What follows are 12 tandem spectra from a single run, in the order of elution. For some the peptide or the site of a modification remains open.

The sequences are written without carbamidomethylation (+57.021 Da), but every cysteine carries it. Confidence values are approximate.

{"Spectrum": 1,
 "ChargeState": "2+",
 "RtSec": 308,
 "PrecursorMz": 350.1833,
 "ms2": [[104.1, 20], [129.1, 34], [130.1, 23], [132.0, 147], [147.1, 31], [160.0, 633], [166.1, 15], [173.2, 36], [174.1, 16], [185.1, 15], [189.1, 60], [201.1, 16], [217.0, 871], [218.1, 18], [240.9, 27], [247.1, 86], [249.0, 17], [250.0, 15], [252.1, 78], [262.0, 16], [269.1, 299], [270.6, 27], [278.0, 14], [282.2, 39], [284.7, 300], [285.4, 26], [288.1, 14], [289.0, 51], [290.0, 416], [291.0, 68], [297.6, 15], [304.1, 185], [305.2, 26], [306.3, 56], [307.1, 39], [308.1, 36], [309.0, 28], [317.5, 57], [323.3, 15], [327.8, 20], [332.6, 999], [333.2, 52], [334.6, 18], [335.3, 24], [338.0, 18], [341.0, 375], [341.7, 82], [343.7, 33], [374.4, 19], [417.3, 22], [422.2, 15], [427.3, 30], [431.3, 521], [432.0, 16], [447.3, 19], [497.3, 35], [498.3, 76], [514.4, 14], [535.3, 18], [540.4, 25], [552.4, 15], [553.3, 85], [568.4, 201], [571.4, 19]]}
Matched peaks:
m/z 147.1: y1
m/z 431.3: y5
m/z 568.4: y6
m/z 284.7: y6^2+
m/z 269.1: b2
m/z 553.3: b6
m/z 341.0: precursor-H2O^2+
Leading candidate: MHGGVAK (fairly confident, 95%)
Theoretical neutral mass: 698.3534 Da
Bonds covered: 3 of 6

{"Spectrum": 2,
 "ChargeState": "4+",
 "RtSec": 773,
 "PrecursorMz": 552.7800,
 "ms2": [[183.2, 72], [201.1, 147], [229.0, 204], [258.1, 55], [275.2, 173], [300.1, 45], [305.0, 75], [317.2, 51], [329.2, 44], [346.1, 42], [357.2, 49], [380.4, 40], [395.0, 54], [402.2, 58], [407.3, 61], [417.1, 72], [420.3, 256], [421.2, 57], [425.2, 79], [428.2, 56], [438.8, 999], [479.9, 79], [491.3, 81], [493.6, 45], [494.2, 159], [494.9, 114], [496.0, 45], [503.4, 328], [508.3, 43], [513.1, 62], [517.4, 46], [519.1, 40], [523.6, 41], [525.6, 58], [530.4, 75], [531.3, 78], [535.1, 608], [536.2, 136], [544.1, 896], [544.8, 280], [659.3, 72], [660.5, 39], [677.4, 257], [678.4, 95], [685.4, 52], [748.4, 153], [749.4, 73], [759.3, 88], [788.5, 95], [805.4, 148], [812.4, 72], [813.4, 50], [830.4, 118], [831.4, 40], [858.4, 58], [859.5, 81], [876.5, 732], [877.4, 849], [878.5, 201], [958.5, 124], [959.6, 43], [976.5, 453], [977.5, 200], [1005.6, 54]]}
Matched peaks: none
Leading candidate: no peptide assigned

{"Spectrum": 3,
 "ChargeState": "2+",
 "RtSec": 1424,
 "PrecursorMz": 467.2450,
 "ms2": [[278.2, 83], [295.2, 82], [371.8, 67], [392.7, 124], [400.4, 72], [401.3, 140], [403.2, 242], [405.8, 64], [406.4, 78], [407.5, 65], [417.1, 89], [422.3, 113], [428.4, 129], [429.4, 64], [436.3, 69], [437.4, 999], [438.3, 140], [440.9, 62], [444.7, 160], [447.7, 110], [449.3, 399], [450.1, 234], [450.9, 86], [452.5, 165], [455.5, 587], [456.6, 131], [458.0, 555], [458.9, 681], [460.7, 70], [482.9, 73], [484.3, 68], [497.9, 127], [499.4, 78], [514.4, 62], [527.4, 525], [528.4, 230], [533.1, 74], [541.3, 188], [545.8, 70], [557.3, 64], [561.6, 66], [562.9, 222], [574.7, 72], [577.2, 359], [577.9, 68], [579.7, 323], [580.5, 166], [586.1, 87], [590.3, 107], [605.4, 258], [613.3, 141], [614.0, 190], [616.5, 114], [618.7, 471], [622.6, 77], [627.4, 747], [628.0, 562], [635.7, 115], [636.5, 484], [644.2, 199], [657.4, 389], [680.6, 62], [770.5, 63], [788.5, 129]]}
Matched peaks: none
Leading candidate: no confident match

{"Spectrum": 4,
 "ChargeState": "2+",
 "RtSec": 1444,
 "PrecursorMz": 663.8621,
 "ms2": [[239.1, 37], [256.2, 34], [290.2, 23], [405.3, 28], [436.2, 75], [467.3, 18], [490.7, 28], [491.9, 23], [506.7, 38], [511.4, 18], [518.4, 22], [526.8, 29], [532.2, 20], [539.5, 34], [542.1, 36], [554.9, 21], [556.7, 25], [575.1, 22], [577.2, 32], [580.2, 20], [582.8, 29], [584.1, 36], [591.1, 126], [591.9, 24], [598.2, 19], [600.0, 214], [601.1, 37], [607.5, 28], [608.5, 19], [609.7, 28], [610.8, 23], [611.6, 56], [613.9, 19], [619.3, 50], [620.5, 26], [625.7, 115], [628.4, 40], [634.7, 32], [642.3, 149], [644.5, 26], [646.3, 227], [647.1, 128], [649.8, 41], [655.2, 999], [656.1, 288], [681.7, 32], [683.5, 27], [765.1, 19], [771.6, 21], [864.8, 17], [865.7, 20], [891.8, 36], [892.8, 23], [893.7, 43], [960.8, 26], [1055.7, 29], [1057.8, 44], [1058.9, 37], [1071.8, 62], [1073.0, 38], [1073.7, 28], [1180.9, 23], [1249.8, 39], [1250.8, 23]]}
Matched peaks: none
Leading candidate: no peptide assigned

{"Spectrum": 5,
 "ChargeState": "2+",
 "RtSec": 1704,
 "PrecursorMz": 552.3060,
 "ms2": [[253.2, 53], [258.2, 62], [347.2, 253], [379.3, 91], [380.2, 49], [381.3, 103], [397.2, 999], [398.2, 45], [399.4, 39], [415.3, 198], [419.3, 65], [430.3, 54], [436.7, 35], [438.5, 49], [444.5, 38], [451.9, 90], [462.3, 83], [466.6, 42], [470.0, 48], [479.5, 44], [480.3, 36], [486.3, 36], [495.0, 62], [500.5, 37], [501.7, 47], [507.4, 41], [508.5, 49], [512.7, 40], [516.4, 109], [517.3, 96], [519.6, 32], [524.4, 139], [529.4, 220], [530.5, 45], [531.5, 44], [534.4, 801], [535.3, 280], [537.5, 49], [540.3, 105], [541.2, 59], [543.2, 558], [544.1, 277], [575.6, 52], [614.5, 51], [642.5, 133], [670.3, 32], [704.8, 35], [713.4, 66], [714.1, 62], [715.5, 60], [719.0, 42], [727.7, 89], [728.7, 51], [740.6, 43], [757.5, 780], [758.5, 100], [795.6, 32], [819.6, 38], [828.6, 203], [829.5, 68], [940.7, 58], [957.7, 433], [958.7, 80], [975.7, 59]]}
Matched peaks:
m/z 347.2: y3
m/z 462.3: y4
m/z 430.3: b4
m/z 529.4: b5
m/z 642.5: b6
m/z 757.5: b7
m/z 379.3: b7^2+
m/z 828.6: b8
m/z 957.7: b9
m/z 258.2: y2-H2O
m/z 614.5: a6
m/z 543.2: precursor-H2O^2+
m/z 530.5: b5 isotope
m/z 758.5: b7 isotope
m/z 829.5: b8 isotope
m/z 958.7: b9 isotope
Leading candidate: RSSVVIDAEK (fairly confident, 85%)
Theoretical neutral mass: 1102.5982 Da
Bonds covered: 6 of 9

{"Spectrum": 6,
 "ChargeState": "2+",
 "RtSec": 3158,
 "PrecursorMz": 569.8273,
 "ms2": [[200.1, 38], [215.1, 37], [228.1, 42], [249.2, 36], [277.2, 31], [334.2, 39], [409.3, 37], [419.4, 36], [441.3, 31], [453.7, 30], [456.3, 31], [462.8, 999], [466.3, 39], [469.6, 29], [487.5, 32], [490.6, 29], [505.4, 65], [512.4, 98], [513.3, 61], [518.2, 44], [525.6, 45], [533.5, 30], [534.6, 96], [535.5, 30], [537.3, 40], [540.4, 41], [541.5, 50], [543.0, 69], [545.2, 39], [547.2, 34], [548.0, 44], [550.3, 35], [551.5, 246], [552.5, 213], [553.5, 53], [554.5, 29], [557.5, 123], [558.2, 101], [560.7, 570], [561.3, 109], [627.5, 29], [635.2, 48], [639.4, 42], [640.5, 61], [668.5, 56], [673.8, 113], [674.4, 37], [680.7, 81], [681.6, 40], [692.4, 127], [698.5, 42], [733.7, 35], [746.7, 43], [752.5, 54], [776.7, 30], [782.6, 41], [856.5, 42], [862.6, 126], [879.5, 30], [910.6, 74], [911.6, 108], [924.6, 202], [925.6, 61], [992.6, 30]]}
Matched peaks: none
Leading candidate: no reliable match

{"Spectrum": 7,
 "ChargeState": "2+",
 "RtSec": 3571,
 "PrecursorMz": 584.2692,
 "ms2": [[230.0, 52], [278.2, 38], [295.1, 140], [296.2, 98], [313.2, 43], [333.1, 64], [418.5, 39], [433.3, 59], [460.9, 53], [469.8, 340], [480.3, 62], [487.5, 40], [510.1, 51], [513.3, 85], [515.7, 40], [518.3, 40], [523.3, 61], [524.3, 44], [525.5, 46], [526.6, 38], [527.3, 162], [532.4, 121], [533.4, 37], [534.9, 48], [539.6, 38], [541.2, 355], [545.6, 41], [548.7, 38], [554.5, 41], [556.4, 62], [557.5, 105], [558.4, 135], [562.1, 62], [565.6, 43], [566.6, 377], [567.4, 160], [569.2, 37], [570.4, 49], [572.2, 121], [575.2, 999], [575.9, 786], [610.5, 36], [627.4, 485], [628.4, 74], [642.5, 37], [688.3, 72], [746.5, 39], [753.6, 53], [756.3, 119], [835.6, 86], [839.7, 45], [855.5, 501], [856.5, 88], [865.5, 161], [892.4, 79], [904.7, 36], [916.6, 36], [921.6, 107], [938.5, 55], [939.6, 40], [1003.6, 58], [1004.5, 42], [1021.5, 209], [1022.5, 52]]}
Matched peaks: none
Leading candidate: no confident match

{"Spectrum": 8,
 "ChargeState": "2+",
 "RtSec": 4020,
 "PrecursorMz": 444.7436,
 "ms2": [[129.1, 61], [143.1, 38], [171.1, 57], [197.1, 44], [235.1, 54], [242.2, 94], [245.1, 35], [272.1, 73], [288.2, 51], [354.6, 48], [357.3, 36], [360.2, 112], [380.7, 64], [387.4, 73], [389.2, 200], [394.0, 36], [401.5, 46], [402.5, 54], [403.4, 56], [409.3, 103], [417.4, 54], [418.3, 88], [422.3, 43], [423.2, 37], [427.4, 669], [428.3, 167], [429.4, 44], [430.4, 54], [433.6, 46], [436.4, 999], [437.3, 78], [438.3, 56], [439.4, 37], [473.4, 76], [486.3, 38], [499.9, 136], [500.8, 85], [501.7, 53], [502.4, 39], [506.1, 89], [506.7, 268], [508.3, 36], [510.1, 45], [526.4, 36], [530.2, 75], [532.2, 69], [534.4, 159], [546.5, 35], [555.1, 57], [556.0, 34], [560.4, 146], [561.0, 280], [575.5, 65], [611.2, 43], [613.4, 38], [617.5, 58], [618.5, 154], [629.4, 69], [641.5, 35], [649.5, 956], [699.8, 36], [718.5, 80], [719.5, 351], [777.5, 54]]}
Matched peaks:
m/z 288.2: y2
m/z 403.4: y3
m/z 617.5: y5
m/z 718.5: y6
m/z 171.1: b2
m/z 272.1: b3
m/z 387.4: b4
m/z 486.3: b5
Leading candidate: GITDVDLR (tentative, 45%)

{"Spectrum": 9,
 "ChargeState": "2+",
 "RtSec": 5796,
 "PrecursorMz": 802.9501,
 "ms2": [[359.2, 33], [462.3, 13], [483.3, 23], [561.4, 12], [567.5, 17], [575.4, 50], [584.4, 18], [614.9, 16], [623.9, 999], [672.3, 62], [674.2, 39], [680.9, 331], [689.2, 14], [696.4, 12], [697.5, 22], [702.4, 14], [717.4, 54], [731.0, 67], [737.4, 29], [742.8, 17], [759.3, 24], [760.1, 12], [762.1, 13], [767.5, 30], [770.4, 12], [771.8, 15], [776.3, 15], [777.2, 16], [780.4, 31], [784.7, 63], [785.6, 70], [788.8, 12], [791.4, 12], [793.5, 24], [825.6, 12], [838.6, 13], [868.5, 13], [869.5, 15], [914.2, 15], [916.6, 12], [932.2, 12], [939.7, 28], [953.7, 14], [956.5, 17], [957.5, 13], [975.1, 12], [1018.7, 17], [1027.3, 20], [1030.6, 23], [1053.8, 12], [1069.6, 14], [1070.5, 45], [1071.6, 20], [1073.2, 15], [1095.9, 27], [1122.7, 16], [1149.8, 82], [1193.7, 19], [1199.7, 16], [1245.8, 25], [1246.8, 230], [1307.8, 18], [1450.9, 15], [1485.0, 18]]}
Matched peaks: none
Leading candidate: no peptide assigned

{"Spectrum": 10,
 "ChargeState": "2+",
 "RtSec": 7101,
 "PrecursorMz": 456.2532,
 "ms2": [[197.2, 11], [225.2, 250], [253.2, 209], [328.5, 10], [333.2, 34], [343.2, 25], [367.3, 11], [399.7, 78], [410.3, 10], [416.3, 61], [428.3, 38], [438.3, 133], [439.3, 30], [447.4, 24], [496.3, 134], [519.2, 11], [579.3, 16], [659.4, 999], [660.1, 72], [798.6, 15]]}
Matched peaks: none
Leading candidate: unidentified

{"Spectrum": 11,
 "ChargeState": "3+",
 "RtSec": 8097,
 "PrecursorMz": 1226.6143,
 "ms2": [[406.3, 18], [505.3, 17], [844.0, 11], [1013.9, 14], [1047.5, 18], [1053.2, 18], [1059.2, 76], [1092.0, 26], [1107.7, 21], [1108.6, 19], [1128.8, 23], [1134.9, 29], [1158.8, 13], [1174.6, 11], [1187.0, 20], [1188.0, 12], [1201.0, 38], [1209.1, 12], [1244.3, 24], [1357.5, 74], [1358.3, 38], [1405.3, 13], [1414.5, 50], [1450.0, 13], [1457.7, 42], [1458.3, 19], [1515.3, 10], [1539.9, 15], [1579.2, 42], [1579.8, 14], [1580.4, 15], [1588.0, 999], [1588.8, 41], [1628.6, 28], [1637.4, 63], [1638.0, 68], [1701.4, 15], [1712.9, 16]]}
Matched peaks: none
Leading candidate: none found

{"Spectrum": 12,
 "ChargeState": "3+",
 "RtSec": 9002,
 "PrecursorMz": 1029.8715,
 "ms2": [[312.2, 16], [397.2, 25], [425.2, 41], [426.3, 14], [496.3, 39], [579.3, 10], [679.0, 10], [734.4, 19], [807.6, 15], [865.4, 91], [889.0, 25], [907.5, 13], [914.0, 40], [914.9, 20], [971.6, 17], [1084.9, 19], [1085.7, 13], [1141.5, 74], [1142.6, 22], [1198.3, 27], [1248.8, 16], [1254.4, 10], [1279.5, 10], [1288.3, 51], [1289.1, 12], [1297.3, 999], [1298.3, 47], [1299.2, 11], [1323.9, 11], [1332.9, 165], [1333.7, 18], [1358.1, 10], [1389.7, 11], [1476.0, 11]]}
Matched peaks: none
Leading candidate: no reliable match

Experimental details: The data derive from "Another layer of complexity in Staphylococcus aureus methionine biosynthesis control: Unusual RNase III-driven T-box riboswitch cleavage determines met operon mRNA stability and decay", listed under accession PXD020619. This one is from Staphylococcus aureus subsp. aureus str. Newman. Peptides were produced with trypsin as the protease. Acquired with CID fragmentation. Fragment tolerance: 0.5 m/z.